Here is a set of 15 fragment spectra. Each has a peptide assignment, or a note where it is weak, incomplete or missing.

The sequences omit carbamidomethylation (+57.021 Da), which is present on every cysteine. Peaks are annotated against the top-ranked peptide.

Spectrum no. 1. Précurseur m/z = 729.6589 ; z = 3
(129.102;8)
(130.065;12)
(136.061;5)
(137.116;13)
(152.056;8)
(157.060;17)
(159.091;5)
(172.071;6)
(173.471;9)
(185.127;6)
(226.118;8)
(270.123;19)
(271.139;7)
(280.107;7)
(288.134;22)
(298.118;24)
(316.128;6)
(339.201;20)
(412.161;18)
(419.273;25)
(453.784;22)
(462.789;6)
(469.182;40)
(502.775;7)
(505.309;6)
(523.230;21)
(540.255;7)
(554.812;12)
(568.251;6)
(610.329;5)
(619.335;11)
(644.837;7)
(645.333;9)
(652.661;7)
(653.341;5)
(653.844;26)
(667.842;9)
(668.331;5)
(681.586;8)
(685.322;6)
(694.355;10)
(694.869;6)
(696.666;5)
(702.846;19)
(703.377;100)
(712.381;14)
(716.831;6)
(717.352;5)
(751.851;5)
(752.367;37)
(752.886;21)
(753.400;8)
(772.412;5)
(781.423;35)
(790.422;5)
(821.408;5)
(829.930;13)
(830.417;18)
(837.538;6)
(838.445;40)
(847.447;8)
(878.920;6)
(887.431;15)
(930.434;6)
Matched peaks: 185.127 (y1 +R(+10)); 339.201 (y3 +PG); 505.309 (y4 +R(+10)); 837.538 (y7 +PVK(+8)); 419.273 (y7^2+); 502.775 (y8^2+ +S(ph)); 316.128 (b2 +EW); 685.322 (b6); 453.784 (y8-H3PO4^2+); 554.812 (y10-H3PO4^2+); 619.335 (y11-H3PO4^2+); 752.367 (y13-H3PO4^2+); 830.417 (y15-H3PO4^2+); 887.431 (y16-H3PO4^2+); 298.118 (b2-H2O); 412.161 (b3-H2O); 469.182 (b4-H2O); 568.251 (b5-H2O); 288.134 (a2); 271.139 (internal-NGV); 159.091 (imm(W))
Peptide matches: {"EWNGVVS(ph)ESDS(ph)PVK(+8)R(+10)PGR(+10)": "very likely"}
Species: Homo sapiens

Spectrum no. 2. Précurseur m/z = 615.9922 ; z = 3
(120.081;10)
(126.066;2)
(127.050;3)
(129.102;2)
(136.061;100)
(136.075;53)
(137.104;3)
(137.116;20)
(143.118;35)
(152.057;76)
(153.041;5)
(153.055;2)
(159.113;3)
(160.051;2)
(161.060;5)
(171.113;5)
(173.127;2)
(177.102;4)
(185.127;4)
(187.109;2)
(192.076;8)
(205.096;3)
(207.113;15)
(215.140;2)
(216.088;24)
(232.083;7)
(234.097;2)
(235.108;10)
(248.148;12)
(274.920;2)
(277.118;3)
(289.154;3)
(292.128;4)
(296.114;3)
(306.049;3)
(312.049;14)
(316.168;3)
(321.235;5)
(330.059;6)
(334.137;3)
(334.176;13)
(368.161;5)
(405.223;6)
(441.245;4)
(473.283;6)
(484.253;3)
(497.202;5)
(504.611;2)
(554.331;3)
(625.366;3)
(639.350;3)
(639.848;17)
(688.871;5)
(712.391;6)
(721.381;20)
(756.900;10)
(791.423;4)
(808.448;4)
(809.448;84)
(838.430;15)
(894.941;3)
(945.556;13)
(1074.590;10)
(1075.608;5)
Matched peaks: 185.127 (y1 +R(+10)); 441.245 (y3 +QQ); 554.331 (y4 +I); 625.366 (y5 +A); 712.391 (y6 +S); 809.448 (y7 +P); 945.556 (y8 +K(+8)); 473.283 (y8^2+); 1074.590 (y9 +E); 639.848 (y11^2+ +GF); 721.381 (y12^2+ +Y); 756.900 (y13^2+ +A); 838.430 (y14^2+ +Y); 171.113 (b2 +GI); 334.176 (b3 +Y); 316.168 (b3-H2O); 143.118 (a2); 177.102 (internal-GF-CO); 205.096 (internal-GF); 207.113 (internal-YA-CO); 235.108 (internal-YA); 277.118 (internal-FE); 292.128 (internal-AYG); 334.137 (internal-GFE); 368.161 (internal-YGF); 497.202 (internal-YGFE); 120.081 (imm(F)); 136.075 (imm(Y)); 1075.608 (y9 M+1)
Peptide matches: {"GIYAYGFEK(+8)PSAIQQR(+10)": "near certain"}

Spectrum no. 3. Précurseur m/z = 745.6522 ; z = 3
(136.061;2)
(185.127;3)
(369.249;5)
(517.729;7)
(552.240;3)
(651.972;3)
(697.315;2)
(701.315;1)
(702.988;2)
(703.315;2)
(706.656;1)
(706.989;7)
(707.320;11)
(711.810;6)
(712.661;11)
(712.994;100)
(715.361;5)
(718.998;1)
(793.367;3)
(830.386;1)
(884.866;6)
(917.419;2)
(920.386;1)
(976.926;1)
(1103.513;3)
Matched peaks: no assignments
Peptide matches: unknown

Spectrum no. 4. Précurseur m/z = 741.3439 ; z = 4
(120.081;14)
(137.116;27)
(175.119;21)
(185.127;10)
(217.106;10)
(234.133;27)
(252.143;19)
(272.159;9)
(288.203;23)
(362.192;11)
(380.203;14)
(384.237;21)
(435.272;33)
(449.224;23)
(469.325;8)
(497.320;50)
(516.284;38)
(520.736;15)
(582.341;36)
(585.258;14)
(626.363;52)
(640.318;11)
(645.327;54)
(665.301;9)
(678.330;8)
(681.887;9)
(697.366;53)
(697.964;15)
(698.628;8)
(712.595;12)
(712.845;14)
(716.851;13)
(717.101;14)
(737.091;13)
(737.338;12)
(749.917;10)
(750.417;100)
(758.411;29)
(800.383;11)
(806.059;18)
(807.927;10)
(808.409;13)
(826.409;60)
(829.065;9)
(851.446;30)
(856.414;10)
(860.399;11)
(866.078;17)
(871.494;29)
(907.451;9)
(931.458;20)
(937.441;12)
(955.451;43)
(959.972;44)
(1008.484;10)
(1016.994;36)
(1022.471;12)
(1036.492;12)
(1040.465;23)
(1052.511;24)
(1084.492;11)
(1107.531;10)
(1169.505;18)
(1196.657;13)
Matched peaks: 185.127 (y1 +R(+10)); 272.159 (y2 +S); 516.284 (y4 +ML); 645.327 (y5 +E); 758.411 (y6 +L); 871.494 (y7 +I); 1196.657 (y10 +PID); 681.887 (y11^2+ +R(+10)); 750.417 (y12^2+ +H); 807.927 (y13^2+ +D); 851.446 (y14^2+ +S); 931.458 (y15^2+ +C); 959.972 (y16^2+ +G); 640.318 (y16^3+); 1016.994 (y17^2+ +N); 678.330 (y17^3+); 1052.511 (y18^2+ +A); 806.059 (y21^3+ +PSQ); 712.595 (y24^4+ +K(+8)QS(ph)); 252.143 (b2 +DK(+8)); 380.203 (b3 +Q); 697.964 (b18^3+); 1008.484 (y17-NH3^2+); 1107.531 (y19-H2O^2+); 234.133 (b2-H2O); 362.192 (b3-H2O); 449.224 (b4-H3PO4); 716.851 (precursor-H3PO4^4+); 737.091 (precursor-NH3^4+); 712.845 (y24^4+ M+1); 717.101 (precursor-H3PO4^4+ M+1); 737.338 (precursor-NH3^4+ M+1)
Peptide matches: {"DK(+8)QS(ph)PSQANGCSDHR(+10)PIDILEMLSR(+10)": "very likely", "DK(+8)QSPS(ph)QANGCSDHR(+10)PIDILEMLSR(+10)": "long shot"}
Positional isomers that this scan does not fully resolve.
Species: Homo sapiens

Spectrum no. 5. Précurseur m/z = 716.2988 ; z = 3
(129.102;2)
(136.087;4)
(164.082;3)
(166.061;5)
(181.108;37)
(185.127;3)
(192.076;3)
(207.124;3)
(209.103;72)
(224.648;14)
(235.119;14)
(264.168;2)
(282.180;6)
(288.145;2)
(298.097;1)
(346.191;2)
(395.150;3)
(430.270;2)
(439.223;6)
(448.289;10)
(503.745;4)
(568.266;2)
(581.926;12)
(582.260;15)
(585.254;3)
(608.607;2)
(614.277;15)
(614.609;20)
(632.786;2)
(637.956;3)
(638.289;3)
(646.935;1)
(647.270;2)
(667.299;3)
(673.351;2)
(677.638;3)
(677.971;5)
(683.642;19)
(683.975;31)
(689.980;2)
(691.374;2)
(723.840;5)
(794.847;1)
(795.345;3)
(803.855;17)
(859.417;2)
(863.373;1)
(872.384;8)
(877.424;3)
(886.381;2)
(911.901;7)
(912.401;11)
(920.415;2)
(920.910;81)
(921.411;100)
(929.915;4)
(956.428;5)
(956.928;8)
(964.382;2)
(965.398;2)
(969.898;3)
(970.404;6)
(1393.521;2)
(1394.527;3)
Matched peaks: 185.127 (y1 +R(+10)); 282.180 (y2 +P); 448.289 (y3 +R(+10)); 224.648 (y3^2+); 691.374 (y5 +QD); 346.191 (y5^2+); 439.223 (y7^2+ +GE); 503.745 (y8^2+ +E); 568.266 (y9^2+ +E); 632.786 (y10^2+ +E); 969.898 (y15^2+); 646.935 (y15^3+); 209.103 (b2 +HA); 264.168 (y2-H2O); 667.299 (y11-H3PO4^2+); 723.840 (y12-H3PO4^2+); 803.855 (y13-H3PO4^2+); 872.384 (y14-H3PO4^2+); 920.910 (y15-H3PO4^2+); 956.428 (y16-H3PO4^2+); 288.145 (b3-H2O); 181.108 (a2); 683.642 (precursor-H3PO4^3+); 207.124 (internal-PH-CO); 235.119 (internal-PH); 298.097 (internal-HC); 395.150 (internal-PHC); 647.270 (y15^3+ M+1); 683.975 (precursor-H3PO4^3+ M+1); 921.411 (y15-H3PO4^2+ M+1); 956.928 (y16-H3PO4^2+ M+1); 970.404 (y15^2+ M+1)
Peptide matches: {"HAPHCLS(ph)EEEGEQDR(+10)PR(+10)": "near certain"}
Species: Homo sapiens

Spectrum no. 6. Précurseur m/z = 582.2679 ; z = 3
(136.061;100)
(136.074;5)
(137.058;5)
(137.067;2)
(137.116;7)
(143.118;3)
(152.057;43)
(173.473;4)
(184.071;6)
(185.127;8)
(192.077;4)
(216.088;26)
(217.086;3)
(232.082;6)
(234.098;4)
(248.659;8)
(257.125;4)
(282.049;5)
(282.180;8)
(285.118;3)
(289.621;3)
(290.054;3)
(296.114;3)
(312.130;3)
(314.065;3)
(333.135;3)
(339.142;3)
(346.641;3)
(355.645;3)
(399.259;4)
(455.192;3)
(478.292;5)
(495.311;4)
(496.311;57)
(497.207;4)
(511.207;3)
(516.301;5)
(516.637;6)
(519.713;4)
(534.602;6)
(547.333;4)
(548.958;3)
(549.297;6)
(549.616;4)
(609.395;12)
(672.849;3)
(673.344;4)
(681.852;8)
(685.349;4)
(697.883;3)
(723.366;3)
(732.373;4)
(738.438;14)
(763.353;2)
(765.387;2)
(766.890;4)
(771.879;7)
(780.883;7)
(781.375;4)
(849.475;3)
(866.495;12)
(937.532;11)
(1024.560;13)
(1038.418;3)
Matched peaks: 185.127 (y1 +R(+10)); 399.259 (y3 +TI); 496.311 (y4 +P); 248.659 (y4^2+); 609.395 (y5 +L); 738.438 (y6 +E); 866.495 (y7 +Q); 937.532 (y8 +A); 1024.560 (y9 +S); 681.852 (y13^2+); 732.373 (y14^2+ +T); 282.049 (b2 +NS(ph)); 849.475 (y7-NH3); 672.849 (y13-H2O^2+); 673.344 (y13-NH3^2+); 723.366 (y14-H2O^2+); 766.890 (y15-H3PO4^2+); 184.071 (b2-H3PO4); 285.118 (b3-H3PO4); 312.130 (b7-H3PO4^2+); 355.645 (b8-H3PO4^2+); 455.192 (b10-H3PO4^2+); 1038.418 (b11-H3PO4); 519.713 (b11-H3PO4^2+); 339.142 (internal-GSGH)
Peptide matches: {"NS(ph)TGSGHSAQELPTIR(+10)": "very likely"}
Species: Homo sapiens

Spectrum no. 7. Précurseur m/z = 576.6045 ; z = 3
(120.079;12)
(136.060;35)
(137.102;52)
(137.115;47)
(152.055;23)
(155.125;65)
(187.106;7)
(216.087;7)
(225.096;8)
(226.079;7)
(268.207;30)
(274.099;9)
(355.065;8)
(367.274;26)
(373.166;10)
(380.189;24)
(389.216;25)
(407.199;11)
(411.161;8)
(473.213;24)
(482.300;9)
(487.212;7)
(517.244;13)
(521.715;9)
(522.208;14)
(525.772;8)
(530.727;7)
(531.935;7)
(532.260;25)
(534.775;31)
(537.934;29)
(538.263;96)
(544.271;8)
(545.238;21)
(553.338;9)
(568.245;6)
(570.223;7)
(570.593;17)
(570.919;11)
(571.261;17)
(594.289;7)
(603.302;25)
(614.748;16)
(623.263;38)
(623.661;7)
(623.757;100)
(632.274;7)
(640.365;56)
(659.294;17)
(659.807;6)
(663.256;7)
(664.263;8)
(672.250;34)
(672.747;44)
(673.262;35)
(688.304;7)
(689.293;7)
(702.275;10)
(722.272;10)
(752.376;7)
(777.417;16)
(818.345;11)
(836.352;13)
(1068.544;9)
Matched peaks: 155.125 (y1 +K(+8)); 268.207 (y2 +L); 367.274 (y3 +V); 482.300 (y4 +D); 553.338 (y5 +A); 640.365 (y6 +S); 777.417 (y7 +H); 389.216 (y7^2+); 1068.544 (y10 +GSF); 534.775 (y10^2+); 603.302 (y11^2+ +H); 137.115 (y1-H2O); 525.772 (y10-H2O^2+); 594.289 (y11-H2O^2+); 225.096 (b2-H2O); 226.079 (b2-NH3); 614.748 (b11-H2O^2+); 632.274 (b12-H3PO4^2+); 672.250 (b12-H2O^2+); 672.747 (b12-NH3^2+); 722.272 (b13-NH3^2+); 570.593 (precursor-H2O^3+); 570.919 (precursor-NH3^3+); 274.099 (internal-SAD); 373.166 (internal-SADV); 411.161 (internal-HSAD); 120.079 (imm(F)); 571.261 (precursor-NH3^3+ M+1)
Peptide matches: {"QNS(ph)LHGSFHSADVLK(+8)": "very likely"}
Species: Homo sapiens

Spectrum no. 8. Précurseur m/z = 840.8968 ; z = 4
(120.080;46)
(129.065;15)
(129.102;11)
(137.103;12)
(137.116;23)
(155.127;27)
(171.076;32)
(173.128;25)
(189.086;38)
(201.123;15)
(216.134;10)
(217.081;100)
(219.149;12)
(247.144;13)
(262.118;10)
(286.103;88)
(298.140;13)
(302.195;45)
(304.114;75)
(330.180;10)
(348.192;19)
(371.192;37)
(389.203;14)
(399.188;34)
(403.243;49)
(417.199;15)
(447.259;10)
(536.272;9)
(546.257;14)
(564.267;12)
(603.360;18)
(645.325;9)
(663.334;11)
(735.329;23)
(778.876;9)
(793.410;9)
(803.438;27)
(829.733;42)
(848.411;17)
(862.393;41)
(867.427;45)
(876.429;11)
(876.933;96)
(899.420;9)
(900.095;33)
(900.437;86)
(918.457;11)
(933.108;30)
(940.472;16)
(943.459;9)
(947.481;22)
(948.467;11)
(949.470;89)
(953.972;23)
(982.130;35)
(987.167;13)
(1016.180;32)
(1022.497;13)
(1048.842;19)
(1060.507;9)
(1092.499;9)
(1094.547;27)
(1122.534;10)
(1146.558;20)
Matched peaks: 155.127 (y1 +K(+8)); 302.195 (y2 +F); 403.243 (y3 +T); 603.360 (y5 +SI); 803.438 (y7 +AE); 918.457 (y8 +D); 1146.558 (y10 +PM); 778.876 (y13^2+ +R(+10)DE); 876.933 (y15^2+ +PV); 862.393 (y22^3+); 933.108 (y24^3+ +VL); 982.130 (y25^3+ +F); 1048.842 (y27^3+ +SL); 217.081 (b2 +TD); 304.114 (b3 +S); 417.199 (b4 +L); 564.267 (b5 +F); 663.334 (b6 +V); 137.116 (y1-H2O); 953.972 (y17-H3PO4^2+); 286.103 (b3-H2O); 399.188 (b4-H2O); 546.257 (b5-H2O); 645.325 (b6-H2O); 189.086 (a2); 389.203 (a4); 536.272 (a5); 173.128 (internal-SL-CO); 201.123 (internal-SL); 219.149 (internal-FV-CO); 247.144 (internal-FV); 330.180 (internal-SLF-H2O); 348.192 (internal-SLF); 447.259 (internal-SLFV); 120.080 (imm(F))
Peptide matches: {"TDSLFVLPSR(+10)DDAT(ph)PVR(+10)DEPMDAESITFK(+8)": "likely", "TDSLFVLPS(ph)R(+10)DDATPVR(+10)DEPMDAESITFK(+8)": "long shot"}
Positional isomers that this scan does not fully resolve.
Species: Homo sapiens

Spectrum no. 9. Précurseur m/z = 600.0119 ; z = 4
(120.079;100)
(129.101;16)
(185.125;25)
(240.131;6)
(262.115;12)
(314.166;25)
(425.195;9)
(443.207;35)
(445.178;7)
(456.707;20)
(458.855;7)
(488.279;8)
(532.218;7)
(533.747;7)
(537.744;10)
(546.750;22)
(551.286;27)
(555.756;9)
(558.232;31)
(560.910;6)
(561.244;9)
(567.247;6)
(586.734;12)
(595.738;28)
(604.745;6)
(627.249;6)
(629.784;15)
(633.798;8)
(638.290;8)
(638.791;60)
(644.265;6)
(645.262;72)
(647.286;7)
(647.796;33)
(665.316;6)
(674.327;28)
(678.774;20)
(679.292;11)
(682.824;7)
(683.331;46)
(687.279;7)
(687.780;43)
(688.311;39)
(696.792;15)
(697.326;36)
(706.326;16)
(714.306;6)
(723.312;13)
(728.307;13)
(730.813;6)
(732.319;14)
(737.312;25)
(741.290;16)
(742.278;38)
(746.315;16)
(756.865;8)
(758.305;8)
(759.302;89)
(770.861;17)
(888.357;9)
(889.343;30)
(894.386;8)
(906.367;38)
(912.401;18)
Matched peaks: 185.125 (y1 +R(+10)); 314.166 (y2 +E); 443.207 (y3 +E); 558.232 (y4 +D); 645.262 (y5 +S); 759.302 (y6 +N); 906.367 (y7 +F); 425.195 (b3 +ER(+10)E); 706.326 (b5 +R(+10)D); 604.745 (b9^2+); 696.792 (b11^2+ +PS); 746.315 (b12^2+ +V); 627.249 (y5-H2O); 741.290 (y6-H2O); 742.278 (y6-NH3); 888.357 (y7-H2O); 889.343 (y7-NH3); 445.178 (y7-NH3^2+); 688.311 (b5-H2O); 912.401 (b7-H3PO4); 456.707 (b7-H3PO4^2+); 555.756 (b9-H3PO4^2+); 644.265 (b10-H2O^2+); 647.796 (b11-H3PO4^2+); 687.780 (b11-H2O^2+); 697.326 (b12-H3PO4^2+); 737.312 (b12-H2O^2+); 770.861 (b13-H3PO4^2+); 595.738 (precursor-NH3^4+); 262.115 (internal-FN); 120.079 (imm(F))
Peptide matches: {"ER(+10)ER(+10)DHS(ph)PTPSVFNSDEER(+10)": "very likely"}
Species: Homo sapiens

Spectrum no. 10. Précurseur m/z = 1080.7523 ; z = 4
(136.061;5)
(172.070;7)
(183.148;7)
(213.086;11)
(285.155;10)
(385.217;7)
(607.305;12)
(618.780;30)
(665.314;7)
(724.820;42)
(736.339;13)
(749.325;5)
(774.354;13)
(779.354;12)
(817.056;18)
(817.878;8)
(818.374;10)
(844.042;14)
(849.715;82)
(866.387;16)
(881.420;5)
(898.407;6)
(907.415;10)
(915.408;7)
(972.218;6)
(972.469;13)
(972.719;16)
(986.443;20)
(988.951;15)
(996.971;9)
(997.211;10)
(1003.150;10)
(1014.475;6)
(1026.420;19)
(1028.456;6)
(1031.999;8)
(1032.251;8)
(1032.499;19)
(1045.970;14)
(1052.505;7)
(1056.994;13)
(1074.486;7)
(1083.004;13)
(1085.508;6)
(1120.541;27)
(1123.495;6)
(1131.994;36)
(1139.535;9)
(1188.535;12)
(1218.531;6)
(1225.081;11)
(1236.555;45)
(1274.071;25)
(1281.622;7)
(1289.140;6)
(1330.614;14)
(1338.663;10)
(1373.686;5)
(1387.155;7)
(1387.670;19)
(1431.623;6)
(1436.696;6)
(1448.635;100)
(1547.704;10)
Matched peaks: no assignments
Peptide matches: none found

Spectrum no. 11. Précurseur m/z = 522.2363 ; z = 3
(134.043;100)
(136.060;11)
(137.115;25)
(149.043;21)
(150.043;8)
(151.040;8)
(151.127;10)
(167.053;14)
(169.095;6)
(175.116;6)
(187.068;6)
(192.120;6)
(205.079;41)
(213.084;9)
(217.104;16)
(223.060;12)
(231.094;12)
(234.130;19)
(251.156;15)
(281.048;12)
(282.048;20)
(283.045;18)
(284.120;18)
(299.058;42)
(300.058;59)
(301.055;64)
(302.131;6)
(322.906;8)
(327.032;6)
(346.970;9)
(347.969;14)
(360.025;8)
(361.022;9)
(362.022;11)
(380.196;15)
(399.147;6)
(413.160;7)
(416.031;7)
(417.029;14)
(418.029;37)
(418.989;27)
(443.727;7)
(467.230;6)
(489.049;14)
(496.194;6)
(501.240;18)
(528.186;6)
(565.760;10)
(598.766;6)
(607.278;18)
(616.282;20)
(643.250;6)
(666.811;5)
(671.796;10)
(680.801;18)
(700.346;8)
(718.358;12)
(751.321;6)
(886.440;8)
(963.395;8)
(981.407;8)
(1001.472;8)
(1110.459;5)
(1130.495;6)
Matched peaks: 134.043 (y1 +D); 205.079 (y2 +A); 251.156 (b2 +NK(+8)); 380.196 (b3 +E); 467.230 (b4 +S); 718.358 (b6 +K(+8)D); 886.440 (b8 +PA); 443.727 (b8^2+); 1001.472 (b9 +D); 501.240 (b9^2+); 565.760 (b10^2+ +E); 616.282 (b11^2+ +T); 680.801 (b12^2+ +E); 187.068 (y2-H2O); 234.130 (b2-NH3); 700.346 (b6-H2O); 607.278 (b11-H2O^2+); 671.796 (b12-H2O^2+); 284.120 (internal-DPA); 302.131 (internal-TEA); 399.147 (internal-DPAD); 413.160 (internal-PADE); 643.250 (internal-PADETE)
Peptide matches: {"NK(+8)ESK(+8)DPADETEAD": "near certain"}
Species: Homo sapiens

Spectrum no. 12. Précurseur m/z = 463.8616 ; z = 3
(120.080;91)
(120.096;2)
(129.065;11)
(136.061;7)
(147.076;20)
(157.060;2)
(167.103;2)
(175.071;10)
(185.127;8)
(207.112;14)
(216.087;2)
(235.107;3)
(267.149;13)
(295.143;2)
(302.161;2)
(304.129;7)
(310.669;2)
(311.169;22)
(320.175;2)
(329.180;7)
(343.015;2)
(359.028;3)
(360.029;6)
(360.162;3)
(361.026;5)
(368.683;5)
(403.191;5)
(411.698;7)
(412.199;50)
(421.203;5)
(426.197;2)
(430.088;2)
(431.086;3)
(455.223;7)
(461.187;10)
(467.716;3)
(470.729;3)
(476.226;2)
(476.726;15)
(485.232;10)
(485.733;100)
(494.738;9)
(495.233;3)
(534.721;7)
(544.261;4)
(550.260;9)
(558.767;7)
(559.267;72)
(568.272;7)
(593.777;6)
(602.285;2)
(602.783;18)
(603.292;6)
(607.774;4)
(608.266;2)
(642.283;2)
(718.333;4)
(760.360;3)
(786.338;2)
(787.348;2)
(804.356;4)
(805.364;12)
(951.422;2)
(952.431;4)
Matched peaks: 185.127 (y1 +R(+10)); 329.180 (y3 +GS); 360.162 (y6^2+ +R(+10)GS(ph)); 461.187 (y8^2+ +SD); 534.721 (y9^2+ +F); 175.071 (b2 +SS); 311.169 (y3-H2O); 455.223 (y5-H3PO4); 368.683 (y7-H3PO4^2+); 412.199 (y8-H3PO4^2+); 485.733 (y9-H3PO4^2+); 559.267 (y10-H3PO4^2+); 602.783 (y11-H3PO4^2+); 157.060 (b2-H2O); 304.129 (b3-H2O); 147.076 (a2); 207.112 (internal-SF-CO); 235.107 (internal-SF); 267.149 (internal-FF-CO); 295.143 (internal-FF); 426.197 (internal-SDR(+10)G); 120.080 (imm(F)); 603.292 (y11-H3PO4^2+ M+1)
Peptide matches: {"SSFFSDR(+10)GS(ph)GSR(+10)": "very likely", "SSFFSDR(+10)GSGS(ph)R(+10)": "long shot"}
Positional isomers that this scan does not fully resolve.
Species: Homo sapiens

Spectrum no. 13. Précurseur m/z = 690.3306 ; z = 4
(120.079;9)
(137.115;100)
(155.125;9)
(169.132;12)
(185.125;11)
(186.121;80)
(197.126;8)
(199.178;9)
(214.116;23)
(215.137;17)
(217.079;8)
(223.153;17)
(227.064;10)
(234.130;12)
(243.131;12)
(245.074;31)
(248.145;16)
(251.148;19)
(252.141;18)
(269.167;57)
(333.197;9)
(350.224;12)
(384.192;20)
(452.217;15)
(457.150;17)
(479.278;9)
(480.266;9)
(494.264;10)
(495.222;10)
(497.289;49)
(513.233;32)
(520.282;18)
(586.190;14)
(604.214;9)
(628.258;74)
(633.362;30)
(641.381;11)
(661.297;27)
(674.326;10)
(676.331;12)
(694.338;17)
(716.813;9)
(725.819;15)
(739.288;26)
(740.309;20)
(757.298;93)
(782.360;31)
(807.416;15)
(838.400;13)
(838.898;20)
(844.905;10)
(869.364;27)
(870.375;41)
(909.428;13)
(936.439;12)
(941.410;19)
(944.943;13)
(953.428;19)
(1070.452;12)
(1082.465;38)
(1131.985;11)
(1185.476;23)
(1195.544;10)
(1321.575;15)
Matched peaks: 155.125 (y1 +K(+8)); 269.167 (y2 +N); 384.192 (y3 +D); 513.233 (y4 +E); 628.258 (y5 +D); 757.298 (y6 +E); 870.375 (y7 +L); 941.410 (y8 +A); 1070.452 (y9 +E); 1185.476 (y10 +D); 1321.575 (y11 +K(+8)); 661.297 (y11^2+); 725.819 (y12^2+ +E); 782.360 (y13^2+ +L); 838.898 (y14^2+ +I); 214.116 (b2 +NV); 350.224 (b3 +K(+8)); 497.289 (b4 +F); 838.400 (b7 +PDE); 953.428 (b8 +D); 1082.465 (b9 +E); 1195.544 (b10 +I); 844.905 (b14^2+); 909.428 (b15^2+ +E); 944.943 (b16^2+ +A); 137.115 (y1-H2O); 252.141 (y2-NH3); 495.222 (y4-H2O); 739.288 (y6-H2O); 716.813 (y12-H2O^2+); 333.197 (b3-NH3); 479.278 (b4-H2O); 480.266 (b4-NH3); 186.121 (a2); 185.125 (internal-AL); 215.137 (internal-EI-CO); 217.079 (internal-DE-CO); 227.064 (internal-DE-H2O); 243.131 (internal-EI); 245.074 (internal-DE); 452.217 (internal-K(+8)DEA); 457.150 (internal-PDED); 494.264 (internal-LEK(+8)D); 586.190 (internal-PDEDE); 120.079 (imm(F))
Peptide matches: {"NVK(+8)FPDEDEILEK(+8)DEALEDEDNK(+8)": "near certain"}
Species: Homo sapiens

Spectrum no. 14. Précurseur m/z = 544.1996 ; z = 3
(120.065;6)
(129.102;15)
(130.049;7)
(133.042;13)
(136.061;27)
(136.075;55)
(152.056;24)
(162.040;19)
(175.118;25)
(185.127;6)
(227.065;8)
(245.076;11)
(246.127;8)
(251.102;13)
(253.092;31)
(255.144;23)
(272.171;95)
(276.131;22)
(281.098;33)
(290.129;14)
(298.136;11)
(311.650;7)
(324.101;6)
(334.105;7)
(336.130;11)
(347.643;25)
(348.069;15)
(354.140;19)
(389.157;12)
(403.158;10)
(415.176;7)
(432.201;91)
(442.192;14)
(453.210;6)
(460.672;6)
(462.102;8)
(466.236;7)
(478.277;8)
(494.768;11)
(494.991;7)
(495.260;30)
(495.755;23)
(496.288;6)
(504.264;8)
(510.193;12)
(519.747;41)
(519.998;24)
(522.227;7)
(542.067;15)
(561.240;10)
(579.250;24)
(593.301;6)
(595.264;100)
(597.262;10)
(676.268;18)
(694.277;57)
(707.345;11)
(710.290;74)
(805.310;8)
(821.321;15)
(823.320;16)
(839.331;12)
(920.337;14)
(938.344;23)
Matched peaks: 175.118 (y1 +R); 272.171 (y2 +P); 432.201 (y3 +C); 595.264 (y4 +Y); 298.136 (y4^2+); 710.290 (y5 +D); 839.331 (y6 +E); 253.092 (b2 +DH); 354.140 (b3 +T); 453.210 (b4 +V); 255.144 (y2-NH3); 415.176 (y3-NH3); 821.321 (y6-H2O); 336.130 (b3-H2O); 522.227 (b5-H3PO4); 579.250 (b6-H3PO4); 290.129 (b6-H3PO4^2+); 694.277 (b7-H3PO4); 347.643 (b7-H3PO4^2+); 823.320 (b8-H3PO4); 938.344 (b9-H3PO4); 227.065 (internal-DE-H2O); 245.076 (internal-DE); 324.101 (internal-YC); 133.042 (imm(C(cam))); 136.075 (imm(Y))
Peptide matches: {"DHTVS(ph)GDEDYCPR": "near certain"}
Species: Homo sapiens

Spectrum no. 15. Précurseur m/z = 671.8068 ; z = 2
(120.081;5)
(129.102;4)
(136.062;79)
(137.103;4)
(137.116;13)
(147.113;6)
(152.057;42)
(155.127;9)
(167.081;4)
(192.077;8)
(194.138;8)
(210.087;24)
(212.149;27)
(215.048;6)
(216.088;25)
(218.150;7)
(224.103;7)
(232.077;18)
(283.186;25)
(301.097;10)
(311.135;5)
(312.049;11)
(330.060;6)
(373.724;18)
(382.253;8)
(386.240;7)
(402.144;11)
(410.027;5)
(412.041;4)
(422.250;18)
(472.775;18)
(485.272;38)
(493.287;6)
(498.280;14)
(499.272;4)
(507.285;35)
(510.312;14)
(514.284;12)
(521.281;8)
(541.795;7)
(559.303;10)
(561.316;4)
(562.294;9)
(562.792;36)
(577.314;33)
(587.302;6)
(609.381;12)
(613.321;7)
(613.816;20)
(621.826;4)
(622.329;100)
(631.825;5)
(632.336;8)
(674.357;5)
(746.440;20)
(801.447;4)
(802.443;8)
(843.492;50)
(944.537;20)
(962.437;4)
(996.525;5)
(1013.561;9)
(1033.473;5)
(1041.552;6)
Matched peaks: 155.127 (y1 +K(+8)); 212.149 (y2 +G); 283.186 (y3 +A); 382.253 (y4 +V); 510.312 (y5 +Q); 609.381 (y6 +V); 746.440 (y7 +H); 373.724 (y7^2+); 843.492 (y8 +P); 422.250 (y8^2+); 944.537 (y9 +T); 472.775 (y9^2+); 232.077 (b2 +AC); 137.116 (y1-H2O); 194.138 (y2-H2O); 493.287 (y5-NH3); 1013.561 (y10-H3PO4); 507.285 (y10-H3PO4^2+); 587.302 (y11-H3PO4^2+); 301.097 (b3-H3PO4); 402.144 (b4-H3PO4); 561.316 (internal-PHVQV)
Peptide matches: {"ACS(ph)TPHVQVAGK(+8)": "near certain"}
Species: Homo sapiens

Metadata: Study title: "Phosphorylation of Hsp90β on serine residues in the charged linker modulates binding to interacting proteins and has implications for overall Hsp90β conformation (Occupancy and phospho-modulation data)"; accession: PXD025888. Sample species: Homo sapiens. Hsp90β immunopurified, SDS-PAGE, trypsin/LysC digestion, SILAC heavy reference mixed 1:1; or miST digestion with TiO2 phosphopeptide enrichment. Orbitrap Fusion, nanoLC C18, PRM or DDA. The spectra were recorded on Orbitrap Fusion.